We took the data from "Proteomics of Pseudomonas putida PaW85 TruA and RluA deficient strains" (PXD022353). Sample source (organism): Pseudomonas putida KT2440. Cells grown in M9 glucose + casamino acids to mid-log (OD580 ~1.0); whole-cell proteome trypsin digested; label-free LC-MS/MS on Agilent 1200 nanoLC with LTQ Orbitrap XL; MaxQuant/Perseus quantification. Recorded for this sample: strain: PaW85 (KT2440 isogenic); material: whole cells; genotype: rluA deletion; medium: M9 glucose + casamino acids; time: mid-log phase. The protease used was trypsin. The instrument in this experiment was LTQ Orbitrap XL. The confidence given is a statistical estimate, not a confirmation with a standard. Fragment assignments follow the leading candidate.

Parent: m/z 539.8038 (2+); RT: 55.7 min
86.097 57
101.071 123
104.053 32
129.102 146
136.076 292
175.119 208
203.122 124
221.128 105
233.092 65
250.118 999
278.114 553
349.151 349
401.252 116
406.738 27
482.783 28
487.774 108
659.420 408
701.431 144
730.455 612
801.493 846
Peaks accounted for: {"L/I immonium": 86.097, "Y immonium": 136.076, "y1": 175.119, "a2": 250.118, "b2": 278.114, "b3": 349.151, "y8++": 401.252, "y9++": 482.783, "y6": 659.420, "y7": 730.455, "y8": 801.493}
Sequence: NYAAGSLVKR (confidence 0.99)
Modifications: none; Chemical formula: C47H79N15O14; Monoisotopic mass: 1077.5931 Da; Precursor error: -0.0 ppm; Protein match: Phosphoribosylaminoimidazole-succinocarboxamide synthase (purC, Q88NG9); Position in protein: 95-104